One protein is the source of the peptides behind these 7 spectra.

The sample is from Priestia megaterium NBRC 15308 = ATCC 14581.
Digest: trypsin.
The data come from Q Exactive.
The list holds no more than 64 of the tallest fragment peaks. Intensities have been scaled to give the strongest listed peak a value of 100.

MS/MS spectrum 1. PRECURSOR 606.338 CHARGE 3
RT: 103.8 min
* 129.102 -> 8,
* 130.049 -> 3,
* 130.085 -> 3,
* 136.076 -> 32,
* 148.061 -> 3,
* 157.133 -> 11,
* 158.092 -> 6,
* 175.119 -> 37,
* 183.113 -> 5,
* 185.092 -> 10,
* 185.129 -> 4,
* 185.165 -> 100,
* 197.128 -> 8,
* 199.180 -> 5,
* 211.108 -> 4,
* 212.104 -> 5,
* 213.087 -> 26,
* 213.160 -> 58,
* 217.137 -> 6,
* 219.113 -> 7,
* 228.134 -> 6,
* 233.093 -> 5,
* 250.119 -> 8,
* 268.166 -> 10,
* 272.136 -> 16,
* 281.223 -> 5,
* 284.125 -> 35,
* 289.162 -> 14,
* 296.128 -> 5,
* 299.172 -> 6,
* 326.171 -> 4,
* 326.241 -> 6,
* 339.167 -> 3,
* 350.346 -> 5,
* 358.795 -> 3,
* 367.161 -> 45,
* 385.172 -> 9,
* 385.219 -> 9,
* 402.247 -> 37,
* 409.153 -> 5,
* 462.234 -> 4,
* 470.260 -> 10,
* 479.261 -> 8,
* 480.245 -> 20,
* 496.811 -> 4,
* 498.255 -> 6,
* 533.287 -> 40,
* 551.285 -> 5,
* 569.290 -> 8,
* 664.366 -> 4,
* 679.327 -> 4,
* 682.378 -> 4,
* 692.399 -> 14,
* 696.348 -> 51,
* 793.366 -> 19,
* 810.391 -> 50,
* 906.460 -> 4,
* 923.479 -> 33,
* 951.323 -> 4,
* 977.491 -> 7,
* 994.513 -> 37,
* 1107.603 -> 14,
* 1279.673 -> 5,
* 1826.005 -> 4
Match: VILPDATIALNYMLNR
Estimated probability: 99%
Marked peaks:
a(2) 185.17
b(2) 213.16
y(5) 696.35
y(6) 810.39
y(4) 533.29
y(3) 402.25
y(8) 994.51
y(1) 175.12
int(PDA) 284.13
y(7) 923.48
imm Y 136.08
int(PD) 213.09
y(6)-NH3 793.37
y(2)-NH3 272.14
y(9) 1107.60
b(7)-H2O 692.40
y(2) 289.16
int(IA-CO) 157.13
int(PD-CO) 185.09
int(PDAT) 385.17
y(3)-NH3 385.22
int(PDATIA) 569.29
y(8)-NH3 977.49
y(1)-NH3 158.09
int(PDATI) 498.26
b(3) 326.24
int(ALN) 299.17
int(LN) 228.13
int(NYM) 409.15
y(11) 1279.67
y(7)-NH3 906.46
int(IA) 185.13
int(LPD) 326.17
y(7)++ 462.23
y(5)-NH3 679.33

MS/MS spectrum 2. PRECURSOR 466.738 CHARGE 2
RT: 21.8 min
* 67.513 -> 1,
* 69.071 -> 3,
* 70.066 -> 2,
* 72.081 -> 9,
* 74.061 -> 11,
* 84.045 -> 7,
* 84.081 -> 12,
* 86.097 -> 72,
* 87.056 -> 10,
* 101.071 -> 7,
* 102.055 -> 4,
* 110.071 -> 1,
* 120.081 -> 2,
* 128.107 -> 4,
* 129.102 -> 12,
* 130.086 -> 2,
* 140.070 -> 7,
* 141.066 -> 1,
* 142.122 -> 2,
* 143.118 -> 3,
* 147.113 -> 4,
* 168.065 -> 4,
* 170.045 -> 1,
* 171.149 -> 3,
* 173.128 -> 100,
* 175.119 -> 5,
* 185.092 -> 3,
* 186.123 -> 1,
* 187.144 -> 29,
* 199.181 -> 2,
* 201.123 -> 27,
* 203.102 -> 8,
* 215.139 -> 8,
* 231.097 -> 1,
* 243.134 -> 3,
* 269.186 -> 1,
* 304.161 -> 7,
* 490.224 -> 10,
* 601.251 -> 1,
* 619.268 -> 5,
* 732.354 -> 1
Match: SLIEGEER
Estimated probability: 99%
Marked peaks:
a(2) 173.13
imm L/I 86.10
b(2) 201.12
y(4) 490.22
int(IE-CO) 215.14
imm E-H2O 84.05
y(2) 304.16
y(1) 175.12
y(5) 619.27
imm E 102.06
int(IE) 243.13
y(5)-H2O 601.25
y(6) 732.35

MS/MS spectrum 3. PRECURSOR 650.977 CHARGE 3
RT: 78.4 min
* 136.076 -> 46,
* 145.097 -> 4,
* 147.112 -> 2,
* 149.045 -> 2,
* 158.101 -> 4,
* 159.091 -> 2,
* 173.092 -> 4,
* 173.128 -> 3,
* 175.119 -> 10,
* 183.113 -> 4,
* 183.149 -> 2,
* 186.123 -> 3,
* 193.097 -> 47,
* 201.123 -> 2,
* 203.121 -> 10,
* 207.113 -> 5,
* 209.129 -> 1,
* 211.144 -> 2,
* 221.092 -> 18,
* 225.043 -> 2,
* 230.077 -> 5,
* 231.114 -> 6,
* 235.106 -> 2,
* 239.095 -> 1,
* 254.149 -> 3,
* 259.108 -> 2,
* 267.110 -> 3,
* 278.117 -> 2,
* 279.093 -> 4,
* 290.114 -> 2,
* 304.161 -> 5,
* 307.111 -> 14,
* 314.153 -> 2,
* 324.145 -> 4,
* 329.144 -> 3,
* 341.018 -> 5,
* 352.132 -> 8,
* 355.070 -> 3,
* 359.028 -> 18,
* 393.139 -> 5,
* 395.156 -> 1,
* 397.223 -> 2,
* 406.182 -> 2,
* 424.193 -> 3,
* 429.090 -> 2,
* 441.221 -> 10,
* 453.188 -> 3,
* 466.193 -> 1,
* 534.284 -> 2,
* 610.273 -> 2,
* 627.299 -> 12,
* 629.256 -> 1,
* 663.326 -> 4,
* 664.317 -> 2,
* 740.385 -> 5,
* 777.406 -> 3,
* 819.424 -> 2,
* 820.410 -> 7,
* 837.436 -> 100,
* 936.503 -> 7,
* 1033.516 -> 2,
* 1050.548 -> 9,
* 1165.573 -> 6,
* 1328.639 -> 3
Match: GYMVTAYDNVPLWHER
Estimated probability: 99%
Marked peaks:
y(6) 837.44
a(2) 193.10
imm Y 136.08
b(2) 221.09
y(4) 627.30
y(1) 175.12
y(3) 441.22
int(MV-CO) 203.12
y(8) 1050.55
b(3) 352.13
y(6)-NH3 820.41
y(7) 936.50
int(MV) 231.11
y(9) 1165.57
int(YDN) 393.14
y(5) 740.39
int(DN) 230.08
int(AY-CO) 207.11
y(2) 304.16
int(TA) 173.09
int(VT-H2O) 183.11
int(WH) 324.15
int(PLWHE) 663.33
int(TA-CO) 145.10
y(10) 1328.64
int(DNV) 329.14
int(VT-CO) 173.13
y(3)-NH3 424.19
int(HE) 267.11
int(WHE) 453.19
int(PL) 211.14
int(PL-CO) 183.15
y(4)++ 314.15
imm W 159.09
int(VT) 201.12
int(PLWH) 534.28
int(AY) 235.11
int(PLW) 397.22
y(4)-NH3 610.27
y(8)-NH3 1033.52
y(6)-H2O 819.42

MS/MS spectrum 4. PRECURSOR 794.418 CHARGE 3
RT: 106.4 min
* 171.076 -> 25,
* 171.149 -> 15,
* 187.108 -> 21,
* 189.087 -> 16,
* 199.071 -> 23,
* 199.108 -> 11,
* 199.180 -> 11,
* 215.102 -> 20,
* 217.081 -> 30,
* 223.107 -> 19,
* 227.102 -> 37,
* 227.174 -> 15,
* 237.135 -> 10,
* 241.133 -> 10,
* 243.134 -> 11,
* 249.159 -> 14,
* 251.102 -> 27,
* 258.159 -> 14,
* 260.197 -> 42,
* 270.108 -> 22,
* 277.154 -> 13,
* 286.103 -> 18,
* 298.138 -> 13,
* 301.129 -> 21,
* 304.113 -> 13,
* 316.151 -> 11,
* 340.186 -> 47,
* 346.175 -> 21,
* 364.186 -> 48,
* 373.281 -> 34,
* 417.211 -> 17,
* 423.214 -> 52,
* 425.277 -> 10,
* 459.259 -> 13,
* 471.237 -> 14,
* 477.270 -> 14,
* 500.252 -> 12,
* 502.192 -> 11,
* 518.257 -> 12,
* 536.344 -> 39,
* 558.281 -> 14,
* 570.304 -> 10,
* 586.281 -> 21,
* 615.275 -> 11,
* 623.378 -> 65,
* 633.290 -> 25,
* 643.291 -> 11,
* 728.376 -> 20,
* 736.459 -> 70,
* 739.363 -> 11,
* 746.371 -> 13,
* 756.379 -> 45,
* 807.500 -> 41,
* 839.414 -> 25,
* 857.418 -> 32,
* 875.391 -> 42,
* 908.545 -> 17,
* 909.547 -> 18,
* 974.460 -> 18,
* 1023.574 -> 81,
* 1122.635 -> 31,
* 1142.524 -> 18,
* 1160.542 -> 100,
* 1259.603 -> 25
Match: WVHYGLTSTDVVDTALSYLLK
Estimated probability: 99%
Marked peaks:
b(10) 1160.54
y(9) 1023.57
y(6) 736.46
y(5) 623.38
b(3) 423.21
int(LSY) 364.19
b(6) 756.38
y(2) 260.20
y(7) 807.50
y(4) 536.34
y(3) 373.28
b(7) 857.42
y(10) 1122.64
int(TD) 217.08
int(SY) 251.10
b(11) 1259.60
int(TS-H2O) 171.08
b(7)-H2O 839.41
int(TD-H2O) 199.07
int(HY) 301.13
b(4) 586.28
int(LSY-H2O) 346.18
int(DV-CO) 187.11
int(DV) 215.10
int(SY-CO) 223.11
y(8) isotope 909.55
int(STD-H2O) 286.10
b(10)-H2O 1142.52
y(8) 908.55
int(TS) 189.09
int(LL) 227.17
int(LSYL) 477.27
a(2) 258.16
int(HYGL) 471.24
int(YL-CO) 249.16
a(4) 558.28
int(STD) 304.11
int(TDV-H2O) 298.14
int(YL) 277.15
b(5) 643.29
int(LL-CO) 199.18
int(TDV) 316.15
int(VH) 237.14

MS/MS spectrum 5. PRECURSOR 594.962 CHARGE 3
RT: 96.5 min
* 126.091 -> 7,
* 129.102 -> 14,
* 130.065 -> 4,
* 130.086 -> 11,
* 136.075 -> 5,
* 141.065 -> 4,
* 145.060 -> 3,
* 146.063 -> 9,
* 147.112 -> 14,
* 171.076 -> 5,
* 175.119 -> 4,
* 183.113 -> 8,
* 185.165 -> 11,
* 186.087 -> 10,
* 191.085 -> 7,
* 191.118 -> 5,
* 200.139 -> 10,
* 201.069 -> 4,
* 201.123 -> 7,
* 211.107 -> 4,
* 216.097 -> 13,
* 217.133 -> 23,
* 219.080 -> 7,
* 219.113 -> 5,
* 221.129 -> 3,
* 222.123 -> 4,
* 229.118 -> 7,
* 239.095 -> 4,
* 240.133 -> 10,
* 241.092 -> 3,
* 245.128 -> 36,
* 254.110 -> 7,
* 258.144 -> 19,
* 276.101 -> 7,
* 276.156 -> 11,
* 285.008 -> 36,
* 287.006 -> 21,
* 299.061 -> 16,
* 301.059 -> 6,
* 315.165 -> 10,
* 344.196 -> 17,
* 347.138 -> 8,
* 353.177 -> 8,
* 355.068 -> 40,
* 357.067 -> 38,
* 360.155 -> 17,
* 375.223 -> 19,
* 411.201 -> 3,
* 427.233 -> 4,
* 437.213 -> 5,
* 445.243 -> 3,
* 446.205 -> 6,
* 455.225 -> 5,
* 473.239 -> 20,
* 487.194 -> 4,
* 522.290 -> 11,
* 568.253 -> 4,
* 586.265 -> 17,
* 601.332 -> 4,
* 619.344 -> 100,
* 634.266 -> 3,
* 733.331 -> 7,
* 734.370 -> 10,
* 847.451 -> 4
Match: MSGAVGTFANIDPFVEK
Estimated probability: 99%
Marked peaks:
y(5) 619.34
int(IDPF) 473.24
y(2)-H2O 258.14
y(3) 375.22
b(7)-H2O 586.27
int(DPF) 360.16
int(PFV) 344.20
y(1) 147.11
y(1)-H2O 129.10
int(SGA) 216.10
y(1)-NH3 130.09
y(4) 522.29
y(2) 276.16
y(6) 734.37
int(SGAV) 315.17
b(4) 347.14
b(2) 219.08
b(3) 276.10
a(2) 191.09
b(8)-H2O 733.33
b(5) 446.21
y(5)-H2O 601.33
y(7) 847.45
b(2)-H2O 201.07

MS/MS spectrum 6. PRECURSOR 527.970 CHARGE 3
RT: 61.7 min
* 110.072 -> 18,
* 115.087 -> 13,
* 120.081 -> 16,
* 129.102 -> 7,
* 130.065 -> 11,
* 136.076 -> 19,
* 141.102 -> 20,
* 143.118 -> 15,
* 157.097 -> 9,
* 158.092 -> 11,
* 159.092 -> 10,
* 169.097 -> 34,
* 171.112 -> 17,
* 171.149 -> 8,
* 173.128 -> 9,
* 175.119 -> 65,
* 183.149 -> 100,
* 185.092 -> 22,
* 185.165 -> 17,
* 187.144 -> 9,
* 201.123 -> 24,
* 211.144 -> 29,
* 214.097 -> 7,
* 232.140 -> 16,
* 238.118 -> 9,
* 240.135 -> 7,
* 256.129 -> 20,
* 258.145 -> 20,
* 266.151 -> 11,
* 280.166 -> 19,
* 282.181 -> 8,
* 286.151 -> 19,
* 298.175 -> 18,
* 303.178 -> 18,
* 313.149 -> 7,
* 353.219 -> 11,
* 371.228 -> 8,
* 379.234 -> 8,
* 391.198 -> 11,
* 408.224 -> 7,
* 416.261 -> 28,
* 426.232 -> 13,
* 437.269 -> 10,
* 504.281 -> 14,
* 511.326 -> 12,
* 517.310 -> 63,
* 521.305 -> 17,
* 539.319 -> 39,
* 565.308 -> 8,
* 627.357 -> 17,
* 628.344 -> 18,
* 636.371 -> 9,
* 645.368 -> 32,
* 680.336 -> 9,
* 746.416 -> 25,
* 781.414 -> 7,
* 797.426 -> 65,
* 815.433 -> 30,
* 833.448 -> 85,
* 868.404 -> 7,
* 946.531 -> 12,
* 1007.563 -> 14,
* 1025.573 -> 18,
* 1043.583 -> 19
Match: LGISPAPISTQTLQR
Estimated probability: 98%
Marked peaks:
int(PI-CO) 183.15
y(7) 833.45
y(1) 175.12
y(4) 517.31
b(6) 539.32
int(PA) 169.10
y(5) 645.37
y(7)-H2O 815.43
int(PI) 211.14
y(3) 416.26
y(6) 746.42
int(IS) 201.12
int(SP) 185.09
int(GIS) 258.15
int(PA-CO) 141.10
int(SPA) 256.13
y(2)-NH3 286.15
int(ISP-H2O) 280.17
y(9) 1043.58
y(9)-H2O 1025.57
int(ISP) 298.18
y(5)-NH3 628.34
y(2) 303.18
y(5)-H2O 627.36
b(6)-H2O 521.31
b(2) 171.11
a(2) 143.12
a(6) 511.33
y(8) 946.53
b(4)-H2O 353.22
y(1)-NH3 158.09
int(PAP) 266.15
int(SP-CO) 157.10
int(IS-CO) 173.13
b(7) 636.37
int(SPA-H2O) 238.12
int(API) 282.18
b(4) 371.23
int(PAPI) 379.23
int(GIS-H2O) 240.14
y(7)-H2O++ 408.22

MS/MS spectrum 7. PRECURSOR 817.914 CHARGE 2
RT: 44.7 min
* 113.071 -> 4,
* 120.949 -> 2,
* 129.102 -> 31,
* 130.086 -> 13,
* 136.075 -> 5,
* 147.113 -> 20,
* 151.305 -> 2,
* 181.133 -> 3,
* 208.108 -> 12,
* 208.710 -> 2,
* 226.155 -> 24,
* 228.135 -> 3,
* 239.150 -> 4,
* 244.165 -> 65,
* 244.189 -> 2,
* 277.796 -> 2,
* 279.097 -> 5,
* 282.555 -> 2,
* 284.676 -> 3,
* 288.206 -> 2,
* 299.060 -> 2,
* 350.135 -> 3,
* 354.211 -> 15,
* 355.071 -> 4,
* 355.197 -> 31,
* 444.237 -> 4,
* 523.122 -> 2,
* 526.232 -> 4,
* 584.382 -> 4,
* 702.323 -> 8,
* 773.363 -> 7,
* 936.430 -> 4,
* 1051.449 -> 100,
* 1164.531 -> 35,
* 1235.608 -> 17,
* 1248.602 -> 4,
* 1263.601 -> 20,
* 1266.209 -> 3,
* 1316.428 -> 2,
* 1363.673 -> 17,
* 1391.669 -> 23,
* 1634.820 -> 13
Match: GMVREEAYDLVQPK
Estimated probability: 99%
Marked peaks:
b(9) 1051.45
y(2) 244.17
b(10) 1164.53
y(3)-NH3 355.20
y(1)-H2O 129.10
y(2)-H2O 226.16
b(12) 1391.67
b(11) 1263.60
y(1) 147.11
a(12) 1363.67
a(11) 1235.61
y(3)-H2O 354.21
p 1634.82
y(1)-NH3 130.09
b(6) 702.32
b(7) 773.36
int(YD) 279.10
imm Y 136.08
b(8) 936.43
b(9)++ 526.23
y(5) 584.38
b(4) 444.24
int(VQ) 228.14
int(AYD) 350.14

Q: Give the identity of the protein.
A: Adenylosuccinate lyase (purB, A0A0B6ANR6).

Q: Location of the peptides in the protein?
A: WVHYGLTSTDVVDTALSYLLK (87-107), MSGAVGTFANIDPFVEK (180-196), LGISPAPISTQTLQR (202-216), GYMVTAYDNVPLWHER (286-301), VILPDATIALNYMLNR (311-326), GMVREEAYDLVQPK (365-378), SLIEGEER (391-398).

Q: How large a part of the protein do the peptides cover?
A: They cover 25% of the protein, 107 of its 430 residues.